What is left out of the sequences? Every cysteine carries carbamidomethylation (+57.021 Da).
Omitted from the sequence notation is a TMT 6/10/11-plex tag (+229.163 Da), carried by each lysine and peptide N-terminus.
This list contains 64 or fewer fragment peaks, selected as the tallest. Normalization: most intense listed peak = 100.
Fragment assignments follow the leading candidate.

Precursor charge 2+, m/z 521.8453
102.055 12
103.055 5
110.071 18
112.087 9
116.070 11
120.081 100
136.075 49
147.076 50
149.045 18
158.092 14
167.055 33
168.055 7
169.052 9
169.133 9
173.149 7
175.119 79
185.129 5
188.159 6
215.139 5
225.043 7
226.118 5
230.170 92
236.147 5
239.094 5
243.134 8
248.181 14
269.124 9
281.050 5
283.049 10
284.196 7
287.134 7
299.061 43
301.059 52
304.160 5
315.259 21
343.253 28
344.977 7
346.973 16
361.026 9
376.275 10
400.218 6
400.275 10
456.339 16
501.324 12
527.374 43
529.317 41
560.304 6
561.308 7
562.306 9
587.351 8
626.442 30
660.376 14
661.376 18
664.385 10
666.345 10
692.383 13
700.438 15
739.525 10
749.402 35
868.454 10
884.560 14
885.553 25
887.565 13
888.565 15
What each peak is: 230.170 (tag ion), 175.119 (y1), 527.374 (b3), 626.442 (b4), 343.253 (b1), 315.259 (a1), 456.339 (b2), 700.438 (y6), 158.092 (y1-NH3), 102.055 (Imm-E), 739.525 (b5), 112.087 (Imm-R-NH3), 587.351 (y5), 284.196 (internal-LAV), 287.134 (y2-NH3), 400.218 (y3-NH3), 304.160 (y2)
Shortlist: {"LLAVLER": "99%"}
Chemical formula: C45[13C]4H88N11[15N]O12; Theoretical neutral mass: 1041.6749 Da; Precursor error: +1.1 ppm; Matched intensity: 34%; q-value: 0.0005; Precursor neutral mass: 1041.676 Da

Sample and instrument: Organism: Bos taurus. The study asks how the plasma proteome of dairy cows changes during the transition from late pregnancy to early lactation, and whether it differs between over-conditioned (high body condition score) and normal cows. Plasma from 5 cows per group at days -49, +7 and +21 relative to calving was measured by TMT 10plex quantitative proteomics, with a pooled internal standard in each plex. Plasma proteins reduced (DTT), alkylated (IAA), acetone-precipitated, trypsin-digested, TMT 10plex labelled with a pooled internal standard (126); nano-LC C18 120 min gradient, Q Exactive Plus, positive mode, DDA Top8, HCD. Sample conditions: strain: Holstein; material: blood plasma. The digesting enzyme was trypsin. Measured on Q Exactive Plus.